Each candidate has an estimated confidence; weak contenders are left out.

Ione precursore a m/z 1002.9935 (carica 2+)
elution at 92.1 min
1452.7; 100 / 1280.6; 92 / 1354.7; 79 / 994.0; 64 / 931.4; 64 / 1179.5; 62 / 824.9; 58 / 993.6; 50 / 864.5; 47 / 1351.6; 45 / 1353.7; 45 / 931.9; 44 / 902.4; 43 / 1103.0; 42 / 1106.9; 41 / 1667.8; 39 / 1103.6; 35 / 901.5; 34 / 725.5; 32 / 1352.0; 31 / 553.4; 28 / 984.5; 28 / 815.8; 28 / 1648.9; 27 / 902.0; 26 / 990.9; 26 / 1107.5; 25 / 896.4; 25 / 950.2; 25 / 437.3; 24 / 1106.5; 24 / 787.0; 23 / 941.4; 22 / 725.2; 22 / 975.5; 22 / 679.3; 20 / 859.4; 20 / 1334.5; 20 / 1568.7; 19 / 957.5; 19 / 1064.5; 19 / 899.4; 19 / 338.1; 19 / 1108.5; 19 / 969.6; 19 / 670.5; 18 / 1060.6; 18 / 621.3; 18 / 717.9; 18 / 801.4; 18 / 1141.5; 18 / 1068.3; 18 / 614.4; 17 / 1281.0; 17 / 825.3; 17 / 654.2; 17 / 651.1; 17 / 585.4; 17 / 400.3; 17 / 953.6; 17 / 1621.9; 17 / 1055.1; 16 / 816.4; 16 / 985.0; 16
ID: AGIDPVTATDEANEALVYR, probability 98%
Modified residues: none | Mass error: -3.8 ppm | Intensity explained: 39% | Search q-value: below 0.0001 | Protein match: Inositol-phosphate phosphatase (AB1Y20_003032, A0AB34JC34) | Residues: 87-105 | Stretches of unproven order: A1-D4, P5-V6, E11-A12, N13-E14, A15-L16, Y18-R19
Ion assignments:
338.1 y(2)
437.3 y(3)
621.3 y(5)
864.5 y(7)
1064.5 y(9)
1179.5 y(10)
1280.6 y(11)
1351.6 y(12)
1452.7 y(13)
1648.9 y(15)
824.9 y(15)(2+)
553.4 b(6)
654.2 b(7)
725.5 b(8)
941.4 b(10)
1141.5 b(12)
1568.7 b(16)
1667.8 b(17)
994.0 prec-H2O(2+)

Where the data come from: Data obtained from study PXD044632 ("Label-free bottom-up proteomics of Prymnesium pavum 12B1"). Taxonomy: Prymnesium parvum. The sample: strain: 12B1; material: lyophilized cell pellet; extract: tryptic peptides (urea/SDS lysate). The proteins were cleaved with trypsin. Fragmentation by CID; spectra measured on Orbitrap Fusion. Fragment m/z values are accurate only to about 0.5.